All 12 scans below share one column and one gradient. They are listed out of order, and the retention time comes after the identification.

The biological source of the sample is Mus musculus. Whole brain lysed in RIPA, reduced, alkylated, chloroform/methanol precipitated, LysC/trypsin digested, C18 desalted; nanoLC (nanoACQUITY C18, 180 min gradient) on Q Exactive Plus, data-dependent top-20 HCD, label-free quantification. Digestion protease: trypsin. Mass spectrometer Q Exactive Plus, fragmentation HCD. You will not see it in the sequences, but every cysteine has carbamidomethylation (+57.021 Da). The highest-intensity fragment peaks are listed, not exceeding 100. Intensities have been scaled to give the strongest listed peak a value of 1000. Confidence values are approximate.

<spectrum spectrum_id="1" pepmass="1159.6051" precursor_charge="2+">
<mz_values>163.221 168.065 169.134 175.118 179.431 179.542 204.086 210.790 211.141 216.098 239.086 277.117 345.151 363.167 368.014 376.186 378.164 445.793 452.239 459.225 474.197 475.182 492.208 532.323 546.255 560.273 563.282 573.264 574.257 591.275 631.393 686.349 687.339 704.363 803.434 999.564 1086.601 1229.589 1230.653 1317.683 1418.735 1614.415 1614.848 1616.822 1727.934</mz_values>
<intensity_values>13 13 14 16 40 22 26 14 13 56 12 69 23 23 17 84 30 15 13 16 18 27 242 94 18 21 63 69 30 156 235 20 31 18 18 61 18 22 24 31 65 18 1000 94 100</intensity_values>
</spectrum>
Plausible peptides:
  NTFEVIPVTSSGSPVGDVPFIR 0.99
Fragment ions:
175.12  y1
216.10  b2
277.12  internal-FE
345.15  b3-H2O
363.17  b3
376.19  internal-FEV
378.16  internal-TFE
459.23  internal-DVPF
474.20  b4-H2O
475.18  b4-NH3
492.21  b4
532.32  y4
563.28  a5
573.26  b5-H2O
574.26  b5-NH3
591.28  b5
631.39  y5
686.35  b6-H2O
687.34  b6-NH3
704.36  b6
803.43  y7
999.56  y9
1086.60  y10
1230.65  y12
1317.68  y13
1418.74  y14
1614.85  y16
1727.93  y17
Elution time: 149.4 minutes

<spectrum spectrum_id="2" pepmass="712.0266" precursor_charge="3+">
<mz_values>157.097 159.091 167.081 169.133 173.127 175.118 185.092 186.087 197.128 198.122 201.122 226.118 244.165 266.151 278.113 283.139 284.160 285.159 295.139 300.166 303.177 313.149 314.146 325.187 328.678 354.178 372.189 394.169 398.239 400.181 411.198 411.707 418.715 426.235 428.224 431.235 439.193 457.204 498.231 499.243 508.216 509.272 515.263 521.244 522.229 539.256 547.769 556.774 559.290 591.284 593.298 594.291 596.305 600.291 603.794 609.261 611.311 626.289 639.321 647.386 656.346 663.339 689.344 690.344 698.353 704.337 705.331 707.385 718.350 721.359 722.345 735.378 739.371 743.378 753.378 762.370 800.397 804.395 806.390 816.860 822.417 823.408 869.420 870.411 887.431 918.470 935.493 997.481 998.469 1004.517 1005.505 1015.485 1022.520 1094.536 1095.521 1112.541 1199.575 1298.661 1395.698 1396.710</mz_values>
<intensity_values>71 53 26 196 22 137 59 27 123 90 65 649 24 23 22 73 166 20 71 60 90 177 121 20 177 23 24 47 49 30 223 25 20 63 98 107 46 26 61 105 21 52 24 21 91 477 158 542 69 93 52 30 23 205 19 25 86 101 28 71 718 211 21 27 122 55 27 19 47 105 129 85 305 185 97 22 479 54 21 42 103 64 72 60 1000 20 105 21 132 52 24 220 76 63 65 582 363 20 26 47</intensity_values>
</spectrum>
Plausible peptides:
  LSPQGQQPVSPQSGSPQQQR 0.99
Fragment ions:
157.10  internal-SP-CO
167.08  internal-SP-H2O
169.13  internal-PV-CO
173.13  a2
175.12  y1
185.09  internal-SP
186.09  internal-QG
197.13  internal-PV
198.12  internal-PQ-CO
201.12  b2
226.12  internal-PQ
266.15  internal-PVS-H2O
283.14  internal-PQG
284.16  internal-PVS
295.14  internal-SPQ-H2O
303.18  y2
313.15  internal-SPQ
314.15  internal-QGQ
325.19  internal-QPV
328.68  y5²⁺
354.18  internal-QQP
372.19  y6²⁺
398.24  a4
400.18  internal-SPQS
411.20  internal-PQGQ
426.24  b4
431.24  y3
457.20  internal-PQSGS
499.24  y9-H2O²⁺
509.27  internal-PVSPQ
539.26  internal-PQGQQ
547.77  y10-H2O²⁺
556.77  y10²⁺
559.29  y4
591.28  y11-H2O²⁺
593.30  b6-H2O
594.29  b6-NH3
596.31  internal-PVSPQS
600.29  y11²⁺
611.31  b6
639.32  y5-NH3
656.35  y5
689.34  y13-H2O²⁺
698.35  y13²⁺
721.36  b7-H2O
722.35  b7-NH3
739.37  b7
743.38  y6
753.38  y14-H2O²⁺
762.37  y14²⁺
800.40  y7
869.42  y8-H2O
870.41  y8-NH3
887.43  y8
918.47  b9-NH3
935.49  b9
997.48  y9-H2O
998.47  y9-NH3
1004.52  b10-H2O
1005.51  b10-NH3
1015.49  y9
1022.52  b10
1094.54  y10-H2O
1095.52  y10-NH3
1112.54  y10
1199.58  y11
1395.70  y13
Elution time: 36.3 minutes

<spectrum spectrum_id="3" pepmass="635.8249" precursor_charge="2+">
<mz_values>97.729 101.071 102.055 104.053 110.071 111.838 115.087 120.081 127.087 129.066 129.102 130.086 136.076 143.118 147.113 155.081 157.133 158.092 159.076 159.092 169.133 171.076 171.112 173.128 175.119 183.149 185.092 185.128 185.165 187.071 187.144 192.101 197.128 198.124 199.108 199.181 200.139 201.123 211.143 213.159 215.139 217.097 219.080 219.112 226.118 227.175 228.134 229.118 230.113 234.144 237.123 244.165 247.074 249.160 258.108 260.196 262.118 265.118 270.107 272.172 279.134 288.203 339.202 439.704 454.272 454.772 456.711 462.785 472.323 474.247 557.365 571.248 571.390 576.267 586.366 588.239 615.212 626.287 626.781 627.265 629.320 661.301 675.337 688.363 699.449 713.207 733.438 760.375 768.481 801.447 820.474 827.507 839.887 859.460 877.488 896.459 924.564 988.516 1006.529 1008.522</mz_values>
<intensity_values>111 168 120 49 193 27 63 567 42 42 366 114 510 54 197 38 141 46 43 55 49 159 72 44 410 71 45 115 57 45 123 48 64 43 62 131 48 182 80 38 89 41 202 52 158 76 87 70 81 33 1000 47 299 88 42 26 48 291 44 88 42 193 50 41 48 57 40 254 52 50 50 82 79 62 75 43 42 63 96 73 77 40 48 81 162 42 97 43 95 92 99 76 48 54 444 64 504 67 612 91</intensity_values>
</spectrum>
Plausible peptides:
  TYEGSFNALLR 0.99
Fragment ions:
102.06  imm E
120.08  imm F
136.08  imm Y
158.09  y1-NH3
175.12  y1
237.12  a2
265.12  b2
288.20  y2
472.32  y4
586.37  y5
733.44  y6
820.47  y7
877.49  y8
988.52  y9-H2O
1006.53  y9
Elution time: 101.0 minutes

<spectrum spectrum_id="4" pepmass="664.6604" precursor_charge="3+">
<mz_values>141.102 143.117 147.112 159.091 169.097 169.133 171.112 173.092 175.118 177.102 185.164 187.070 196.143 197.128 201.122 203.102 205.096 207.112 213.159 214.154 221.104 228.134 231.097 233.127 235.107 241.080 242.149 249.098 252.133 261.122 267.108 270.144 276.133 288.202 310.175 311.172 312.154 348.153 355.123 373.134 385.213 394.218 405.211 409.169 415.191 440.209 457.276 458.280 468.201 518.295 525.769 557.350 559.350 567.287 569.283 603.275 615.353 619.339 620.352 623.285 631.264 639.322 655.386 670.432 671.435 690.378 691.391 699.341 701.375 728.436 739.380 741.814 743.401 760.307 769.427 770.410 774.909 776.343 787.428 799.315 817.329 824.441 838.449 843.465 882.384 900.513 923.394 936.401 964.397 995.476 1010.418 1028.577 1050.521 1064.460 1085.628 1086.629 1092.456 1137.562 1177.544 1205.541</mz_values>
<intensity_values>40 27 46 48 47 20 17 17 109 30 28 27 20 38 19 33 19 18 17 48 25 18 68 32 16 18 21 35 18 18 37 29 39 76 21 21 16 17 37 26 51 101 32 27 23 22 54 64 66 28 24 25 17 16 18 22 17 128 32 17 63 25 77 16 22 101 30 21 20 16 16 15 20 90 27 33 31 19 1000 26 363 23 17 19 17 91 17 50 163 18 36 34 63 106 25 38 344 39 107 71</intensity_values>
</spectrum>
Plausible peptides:
  REESEEGFQIPATITER 0.99
Fragment ions:
141.10  internal-PA-CO
169.10  internal-PA
173.09  internal-AT
175.12  y1
177.10  internal-GF-CO
187.07  internal-EG
203.10  internal-TE-CO
205.10  internal-GF
214.15  internal-QI-CO
231.10  internal-TE
242.15  internal-QI
252.13  internal-PAT-H2O
270.14  internal-PAT
276.13  internal-FQ
310.18  y5²⁺
385.21  y7-H2O²⁺
394.22  y7²⁺
405.21  y3
409.17  b7²⁺
415.19  b3
518.30  y4
603.28  b10²⁺
619.34  y5
631.26  b5
690.38  y6
760.31  b6
787.43  y7
799.32  b7-H2O
817.33  b7
900.51  y8
936.40  a8
964.40  b8
1028.58  y9
1064.46  a9
1092.46  b9
1177.54  a10
1205.54  b10
Elution time: 91.6 minutes

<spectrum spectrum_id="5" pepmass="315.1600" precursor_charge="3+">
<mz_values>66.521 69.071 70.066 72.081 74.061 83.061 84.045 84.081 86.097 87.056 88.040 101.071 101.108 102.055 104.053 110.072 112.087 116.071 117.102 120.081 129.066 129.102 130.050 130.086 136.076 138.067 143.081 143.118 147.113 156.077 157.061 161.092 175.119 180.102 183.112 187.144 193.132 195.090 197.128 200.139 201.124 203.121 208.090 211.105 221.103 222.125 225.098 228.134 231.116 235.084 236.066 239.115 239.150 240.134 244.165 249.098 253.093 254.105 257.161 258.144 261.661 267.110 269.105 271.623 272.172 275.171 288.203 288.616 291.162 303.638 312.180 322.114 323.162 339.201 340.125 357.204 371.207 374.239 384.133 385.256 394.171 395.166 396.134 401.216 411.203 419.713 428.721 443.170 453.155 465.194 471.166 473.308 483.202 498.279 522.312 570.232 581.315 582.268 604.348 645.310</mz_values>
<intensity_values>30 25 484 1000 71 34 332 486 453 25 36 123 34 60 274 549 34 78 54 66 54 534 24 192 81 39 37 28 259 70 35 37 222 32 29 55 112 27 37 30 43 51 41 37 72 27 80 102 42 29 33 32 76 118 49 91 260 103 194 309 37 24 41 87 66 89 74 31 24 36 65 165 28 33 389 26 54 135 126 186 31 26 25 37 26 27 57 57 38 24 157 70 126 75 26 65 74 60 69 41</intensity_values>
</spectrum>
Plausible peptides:
  SDHMVVQK 0.99
Fragment ions:
72.08  imm V
74.06  y1²⁺
84.05  imm Q-NH3
84.08  imm K-NH3
88.04  imm D
101.07  imm Q
101.11  imm K
104.05  imm M
110.07  imm H
129.10  y1-H2O
130.09  y1-NH3
147.11  y1
257.16  y2-H2O
258.14  y2-NH3
275.17  y2
322.11  b3-H2O
340.13  b3
371.21  y6²⁺
374.24  y3
384.13  internal-DHM
419.71  y7-H2O²⁺
428.72  y7²⁺
443.17  a4
453.16  b4-H2O
471.17  b4
473.31  y4
483.20  internal-DHMV
570.23  b5
604.35  y5
Elution time: 19.3 minutes

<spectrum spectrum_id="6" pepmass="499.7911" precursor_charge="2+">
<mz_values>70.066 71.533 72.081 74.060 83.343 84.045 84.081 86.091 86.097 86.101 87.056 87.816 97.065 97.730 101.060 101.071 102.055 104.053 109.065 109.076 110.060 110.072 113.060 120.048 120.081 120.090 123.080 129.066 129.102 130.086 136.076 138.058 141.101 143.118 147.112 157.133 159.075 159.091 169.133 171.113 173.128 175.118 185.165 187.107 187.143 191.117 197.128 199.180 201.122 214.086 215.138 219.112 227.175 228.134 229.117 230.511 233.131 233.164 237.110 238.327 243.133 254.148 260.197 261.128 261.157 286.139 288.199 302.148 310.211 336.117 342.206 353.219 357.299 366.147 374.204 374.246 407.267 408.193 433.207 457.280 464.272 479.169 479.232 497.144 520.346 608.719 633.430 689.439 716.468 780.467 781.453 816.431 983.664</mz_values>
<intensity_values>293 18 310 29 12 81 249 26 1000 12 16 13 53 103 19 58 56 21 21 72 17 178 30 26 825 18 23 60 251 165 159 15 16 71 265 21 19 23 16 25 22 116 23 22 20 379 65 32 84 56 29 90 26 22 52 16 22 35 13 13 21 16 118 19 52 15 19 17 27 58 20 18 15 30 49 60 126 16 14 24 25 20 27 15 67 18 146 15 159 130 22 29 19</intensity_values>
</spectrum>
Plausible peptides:
  AFM[Oxidation]LLFLK 0.99
Fragment ions:
84.08  imm K-NH3
86.10  imm L/I
104.05  imm M
120.08  imm F
129.10  y1-H2O
130.09  y1-NH3
147.11  y1
191.12  a2
199.18  internal-LL-CO
219.11  b2
227.18  internal-LL
233.13  internal-M[Oxidation]L-CO
233.16  internal-LF-CO
260.20  y2
261.13  internal-M[Oxidation]L
261.16  internal-LF
302.15  b3-CH4SO
366.15  b3
374.25  internal-LLF
407.27  y3
408.19  internal-FM[Oxidation]L
464.27  y7²⁺
479.23  b4
520.35  y4
633.43  y5
716.47  y6-CH4SO
780.47  y6
Elution time: 141.2 minutes

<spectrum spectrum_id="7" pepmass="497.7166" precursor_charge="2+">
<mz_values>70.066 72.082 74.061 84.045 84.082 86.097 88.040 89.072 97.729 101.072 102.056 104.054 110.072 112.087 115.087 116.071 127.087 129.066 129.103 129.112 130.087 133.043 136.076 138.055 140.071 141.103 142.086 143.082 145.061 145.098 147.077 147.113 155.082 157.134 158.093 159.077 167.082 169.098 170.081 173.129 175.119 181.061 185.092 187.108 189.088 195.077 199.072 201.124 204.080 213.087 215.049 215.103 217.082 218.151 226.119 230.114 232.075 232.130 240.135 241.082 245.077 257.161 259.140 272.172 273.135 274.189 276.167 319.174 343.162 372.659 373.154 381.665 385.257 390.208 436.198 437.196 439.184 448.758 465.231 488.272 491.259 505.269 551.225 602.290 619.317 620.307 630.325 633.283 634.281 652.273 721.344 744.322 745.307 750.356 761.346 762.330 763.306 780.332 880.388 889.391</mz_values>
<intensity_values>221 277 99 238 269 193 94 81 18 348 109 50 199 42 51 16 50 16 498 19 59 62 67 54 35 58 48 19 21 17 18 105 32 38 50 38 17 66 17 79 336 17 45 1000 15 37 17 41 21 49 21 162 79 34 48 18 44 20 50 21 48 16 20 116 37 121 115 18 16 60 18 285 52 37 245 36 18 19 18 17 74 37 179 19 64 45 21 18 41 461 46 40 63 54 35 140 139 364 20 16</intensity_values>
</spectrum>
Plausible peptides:
  DVQTDCTR 0.99
Fragment ions:
72.08  imm V
74.06  imm T
84.05  imm Q-NH3
88.04  a1
101.07  imm Q
112.09  imm R-NH3
129.11  imm R
133.04  imm C(cam)
158.09  y1-NH3
175.12  y1
187.11  a2
189.09  internal-TD-CO
199.07  internal-TD-H2O
215.10  b2
217.08  internal-TD
230.11  internal-QT
259.14  y2-NH3
276.17  y2
343.16  b3
381.67  y6-H2O²⁺
436.20  y3
551.23  y4
652.27  y5
763.31  y6-NH3
780.33  y6
Elution time: 17.1 minutes

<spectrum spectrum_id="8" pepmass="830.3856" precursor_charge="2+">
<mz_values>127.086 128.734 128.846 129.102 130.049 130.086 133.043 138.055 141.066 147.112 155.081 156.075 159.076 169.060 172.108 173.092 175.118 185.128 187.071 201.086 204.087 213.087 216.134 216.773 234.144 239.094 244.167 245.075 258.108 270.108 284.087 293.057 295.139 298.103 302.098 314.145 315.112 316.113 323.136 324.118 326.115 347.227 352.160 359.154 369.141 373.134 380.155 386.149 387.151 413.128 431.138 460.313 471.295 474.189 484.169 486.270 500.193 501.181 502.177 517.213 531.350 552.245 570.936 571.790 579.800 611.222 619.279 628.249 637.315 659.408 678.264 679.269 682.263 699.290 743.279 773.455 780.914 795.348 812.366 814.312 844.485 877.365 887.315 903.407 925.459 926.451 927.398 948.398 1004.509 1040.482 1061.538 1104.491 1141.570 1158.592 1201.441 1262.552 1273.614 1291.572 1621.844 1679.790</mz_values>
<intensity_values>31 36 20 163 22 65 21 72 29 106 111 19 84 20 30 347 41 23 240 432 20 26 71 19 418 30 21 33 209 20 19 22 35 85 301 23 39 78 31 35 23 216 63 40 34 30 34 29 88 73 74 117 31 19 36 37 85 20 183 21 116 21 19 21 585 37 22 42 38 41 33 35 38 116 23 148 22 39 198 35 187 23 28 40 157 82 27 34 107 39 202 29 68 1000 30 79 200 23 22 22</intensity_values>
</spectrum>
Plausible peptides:
  AEGEDPGCANQALISK 0.99
Fragment ions:
127.09  internal-PG-CO
129.10  y1-H2O
130.09  y1-NH3
133.04  imm C(cam)
147.11  y1
155.08  internal-PG
159.08  internal-EG-CO
169.06  internal-EG-H2O
173.09  a2
185.13  internal-AL
187.07  internal-EG
201.09  b2
213.09  internal-DP
216.13  y2-H2O
234.14  y2
245.08  internal-ED
258.11  b3
270.11  internal-DPG
284.09  internal-GED-H2O
298.10  internal-EGE-H2O
302.10  internal-GED
314.15  internal-ANQ
315.11  internal-PGC
316.11  internal-EGE
347.23  y3
359.15  a4
369.14  b4-H2O
386.15  internal-PGCA
387.15  b4
431.14  internal-EGED
460.31  y4
484.17  b5-H2O
500.19  internal-PGCAN
502.18  b5
531.35  y5
579.80  y11²⁺
628.25  internal-PGCANQ
637.32  y12²⁺
659.41  y6
773.46  y7
844.49  y8
887.32  b9
1004.51  y9
1061.54  y10
1141.57  y11-NH3
1158.59  y11
1273.61  y12
Elution time: 46.6 minutes

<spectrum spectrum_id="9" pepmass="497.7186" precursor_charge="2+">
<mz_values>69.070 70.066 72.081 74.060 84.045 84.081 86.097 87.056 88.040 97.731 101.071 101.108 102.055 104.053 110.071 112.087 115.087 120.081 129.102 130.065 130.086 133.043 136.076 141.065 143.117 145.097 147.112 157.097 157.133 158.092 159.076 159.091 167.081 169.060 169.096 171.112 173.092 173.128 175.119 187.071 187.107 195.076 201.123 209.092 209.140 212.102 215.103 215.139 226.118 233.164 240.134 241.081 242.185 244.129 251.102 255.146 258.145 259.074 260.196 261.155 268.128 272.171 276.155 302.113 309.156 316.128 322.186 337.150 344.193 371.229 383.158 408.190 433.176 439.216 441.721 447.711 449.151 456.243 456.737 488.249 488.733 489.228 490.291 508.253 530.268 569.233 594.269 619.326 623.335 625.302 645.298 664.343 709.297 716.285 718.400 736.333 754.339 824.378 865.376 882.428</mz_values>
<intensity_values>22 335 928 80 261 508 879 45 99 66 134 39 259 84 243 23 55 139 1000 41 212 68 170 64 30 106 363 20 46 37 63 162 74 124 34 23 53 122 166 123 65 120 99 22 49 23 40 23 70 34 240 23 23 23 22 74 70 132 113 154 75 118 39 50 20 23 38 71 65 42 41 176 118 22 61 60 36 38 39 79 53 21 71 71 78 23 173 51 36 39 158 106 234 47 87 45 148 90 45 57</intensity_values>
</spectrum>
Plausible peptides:
  EGVDWM[Oxidation]NK 0.99
Fragment ions:
72.08  imm V
84.05  imm E-H2O
84.08  imm K-NH3
87.06  imm N
88.04  imm D
101.11  imm K
102.06  a1
104.05  imm M
129.10  y1-H2O
130.09  y1-NH3
147.11  y1
159.08  a2
159.09  imm W
169.06  b2-H2O
187.07  b2
244.13  y2-NH3
258.15  a3
261.16  y2
268.13  b3-H2O
344.19  y3-CH4SO
383.16  b4-H2O
408.19  y3
449.15  internal-DWM[Oxidation]
530.27  y4-CH4SO
569.23  b5-H2O
594.27  y4
645.30  y5-CH4SO
709.30  y5
Probably co-isolated: IKEWYEK/2 at m/z 498.26, with b2 242.19, y2 276.16, b3 371.23, y3 439.22, y5 754.34, y6 882.43
Elution time: 40.9 minutes

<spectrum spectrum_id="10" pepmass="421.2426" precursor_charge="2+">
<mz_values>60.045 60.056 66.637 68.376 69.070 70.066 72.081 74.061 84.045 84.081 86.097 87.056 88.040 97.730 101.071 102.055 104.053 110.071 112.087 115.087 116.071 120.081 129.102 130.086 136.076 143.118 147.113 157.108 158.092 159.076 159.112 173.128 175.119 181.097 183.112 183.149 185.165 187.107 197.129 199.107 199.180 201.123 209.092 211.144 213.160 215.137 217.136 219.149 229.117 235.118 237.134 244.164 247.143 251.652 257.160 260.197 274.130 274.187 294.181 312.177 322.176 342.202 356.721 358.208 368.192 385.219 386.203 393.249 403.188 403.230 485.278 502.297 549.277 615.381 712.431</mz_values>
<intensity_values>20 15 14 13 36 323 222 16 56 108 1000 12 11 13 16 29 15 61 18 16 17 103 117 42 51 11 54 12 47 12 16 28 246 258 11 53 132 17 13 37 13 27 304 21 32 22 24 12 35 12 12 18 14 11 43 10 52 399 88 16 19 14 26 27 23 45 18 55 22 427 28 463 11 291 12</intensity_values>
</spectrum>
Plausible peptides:
  EPIVEVR 0.99
Fragment ions:
70.07  imm P
72.08  imm V
84.05  imm E-H2O
86.10  imm L/I
102.06  a1
112.09  imm R-NH3
157.11  y1-H2O
158.09  y1-NH3
175.12  y1
183.15  internal-PI-CO
185.17  internal-IV-CO
199.11  a2
201.12  internal-VE-CO
209.09  b2-H2O
211.14  internal-PI
213.16  internal-IV
229.12  internal-VE
251.65  y4²⁺
257.16  y2-NH3
274.19  y2
322.18  b3-H2O
342.20  internal-IVE
356.72  y6²⁺
385.22  y3-H2O
386.20  y3-NH3
403.23  y3
502.30  y4
615.38  y5
712.43  y6
Elution time: 45.6 minutes

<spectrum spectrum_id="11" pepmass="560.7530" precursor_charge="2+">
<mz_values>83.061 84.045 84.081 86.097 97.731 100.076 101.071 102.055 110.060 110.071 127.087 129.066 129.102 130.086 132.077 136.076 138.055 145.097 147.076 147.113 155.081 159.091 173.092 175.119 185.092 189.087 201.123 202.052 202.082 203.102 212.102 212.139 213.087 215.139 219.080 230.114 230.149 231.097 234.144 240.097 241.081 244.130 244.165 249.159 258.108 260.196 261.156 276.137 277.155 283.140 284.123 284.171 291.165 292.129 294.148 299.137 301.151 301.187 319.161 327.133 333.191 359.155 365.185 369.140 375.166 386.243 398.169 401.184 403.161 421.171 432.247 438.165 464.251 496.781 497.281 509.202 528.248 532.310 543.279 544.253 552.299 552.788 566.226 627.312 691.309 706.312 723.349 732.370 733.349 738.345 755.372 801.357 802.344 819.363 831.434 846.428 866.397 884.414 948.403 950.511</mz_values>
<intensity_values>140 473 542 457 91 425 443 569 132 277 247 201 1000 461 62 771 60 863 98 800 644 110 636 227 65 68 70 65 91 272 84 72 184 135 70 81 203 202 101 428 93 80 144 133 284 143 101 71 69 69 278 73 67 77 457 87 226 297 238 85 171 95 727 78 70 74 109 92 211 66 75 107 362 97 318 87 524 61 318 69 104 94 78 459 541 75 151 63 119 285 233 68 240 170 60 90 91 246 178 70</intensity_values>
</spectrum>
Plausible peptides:
  ATEQYYAM[Oxidation]K 0.99
Fragment ions:
84.05  imm E-H2O
84.08  imm K-NH3
101.07  imm Q
102.06  imm E
129.10  y1-H2O
130.09  y1-NH3
136.08  imm Y
145.10  a2
147.11  y1
155.08  b2-H2O
173.09  b2
230.15  y2-CH4SO
276.14  y2-H2O
284.12  b3-H2O
294.15  y2
301.19  y3-CH4SO
359.16  internal-TEQ
365.19  y3
398.17  internal-YYA
403.16  internal-EQY-H2O
421.17  internal-EQY
464.25  y4-CH4SO
528.25  y4
627.31  y5-CH4SO
691.31  y5
755.37  y6-CH4SO
802.34  y6-NH3
819.36  y6
884.41  y7-CH4SO
948.40  y7
Elution time: 24.9 minutes

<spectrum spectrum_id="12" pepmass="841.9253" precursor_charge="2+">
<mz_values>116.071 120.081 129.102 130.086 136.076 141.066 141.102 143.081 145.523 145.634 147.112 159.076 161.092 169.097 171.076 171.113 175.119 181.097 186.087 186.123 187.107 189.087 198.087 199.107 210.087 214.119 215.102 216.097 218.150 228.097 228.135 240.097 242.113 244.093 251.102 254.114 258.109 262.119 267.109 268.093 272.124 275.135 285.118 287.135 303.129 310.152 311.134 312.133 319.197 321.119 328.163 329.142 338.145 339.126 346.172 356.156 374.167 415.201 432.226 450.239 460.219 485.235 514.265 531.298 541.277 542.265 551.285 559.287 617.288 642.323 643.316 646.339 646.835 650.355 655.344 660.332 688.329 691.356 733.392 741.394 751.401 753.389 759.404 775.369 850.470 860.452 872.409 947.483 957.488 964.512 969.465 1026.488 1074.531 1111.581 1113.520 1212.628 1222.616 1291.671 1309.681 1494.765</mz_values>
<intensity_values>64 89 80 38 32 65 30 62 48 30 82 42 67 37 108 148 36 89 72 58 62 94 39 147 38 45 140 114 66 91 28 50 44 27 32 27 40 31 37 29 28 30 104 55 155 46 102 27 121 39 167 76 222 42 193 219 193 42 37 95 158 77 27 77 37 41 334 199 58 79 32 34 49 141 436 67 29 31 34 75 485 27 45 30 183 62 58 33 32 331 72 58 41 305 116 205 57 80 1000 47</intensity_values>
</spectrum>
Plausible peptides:
  STGGAPTFNVTVTMTAK 0.99
Fragment ions:
120.08  imm F
129.10  y1-H2O
130.09  y1-NH3
141.07  internal-TG-H2O
141.10  internal-AP-CO
147.11  y1
159.08  internal-TG
161.09  a2
169.10  internal-AP
171.08  b2-H2O
171.11  internal-PT-CO
181.10  internal-PT-H2O
186.09  internal-GGA
186.12  internal-NV-CO
189.09  b2
198.09  internal-TGG-H2O
199.11  internal-PT
214.12  internal-NV
216.10  internal-TGG
218.15  y2
228.10  b3-H2O
262.12  internal-FN
275.14  a4
285.12  b4-H2O
287.14  internal-TGGA
303.13  b4
319.20  y3
346.17  a5
356.16  b5-H2O
374.17  b5
432.23  y4-H2O
450.24  y4
460.22  internal-PTFN
551.29  y5
559.29  internal-PTFNV
646.34  y12-H2O²⁺
646.84  y12-NH3²⁺
650.36  y6
655.34  y12²⁺
660.33  internal-PTFNVT
733.39  y7-H2O
751.40  y7
850.47  y8
947.48  y9-NH3
964.51  y9
1111.58  y10
1212.63  y11
1291.67  y12-H2O
1309.68  y12
1494.77  y15
Elution time: 96.3 minutes